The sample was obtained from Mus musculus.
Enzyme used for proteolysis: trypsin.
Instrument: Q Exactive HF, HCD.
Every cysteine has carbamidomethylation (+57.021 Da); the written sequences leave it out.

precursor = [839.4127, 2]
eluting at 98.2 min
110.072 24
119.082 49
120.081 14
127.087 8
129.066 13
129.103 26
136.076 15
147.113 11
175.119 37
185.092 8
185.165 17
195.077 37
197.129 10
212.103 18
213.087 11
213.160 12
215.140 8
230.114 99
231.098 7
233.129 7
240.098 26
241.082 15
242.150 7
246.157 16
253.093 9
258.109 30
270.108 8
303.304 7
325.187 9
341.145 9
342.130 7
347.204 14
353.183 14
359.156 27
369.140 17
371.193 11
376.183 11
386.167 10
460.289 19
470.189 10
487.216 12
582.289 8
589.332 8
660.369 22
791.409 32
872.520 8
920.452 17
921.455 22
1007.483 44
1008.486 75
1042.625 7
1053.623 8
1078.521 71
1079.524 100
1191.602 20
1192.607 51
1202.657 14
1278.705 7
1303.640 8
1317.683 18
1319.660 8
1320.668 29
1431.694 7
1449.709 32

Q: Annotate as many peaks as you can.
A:
b2: 230.114
y10: 1078.521
y9: 1007.483
y1: 175.119
y7: 791.409
b3: 359.156
y6: 660.369
y11: 1191.602
y4: 460.289
b2-H2O: 212.103
y8: 920.452
y2: 246.157
y3: 347.204
int EQL-H2O: 353.183
b4: 487.216
int EQL: 371.193
b2-NH3: 213.087
b4-NH3: 470.189
int QEQ: 386.167
b3-H2O: 341.145
y5: 589.332
b5-H2O: 582.289
y12: 1319.660
b3-NH3: 342.130

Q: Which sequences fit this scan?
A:
  TQEQLASEMAELTAR (confidence 99%)

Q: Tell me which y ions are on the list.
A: y1, y2, y3, y4, y5, y6, y7, y8, y9, y10, y11 and y12.

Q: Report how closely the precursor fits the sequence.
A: Taking 839.4093 as the calculated m/z, the error equals +4.1 ppm.

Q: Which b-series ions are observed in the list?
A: b2, b3 and b4.

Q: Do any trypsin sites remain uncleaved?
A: No site was missed.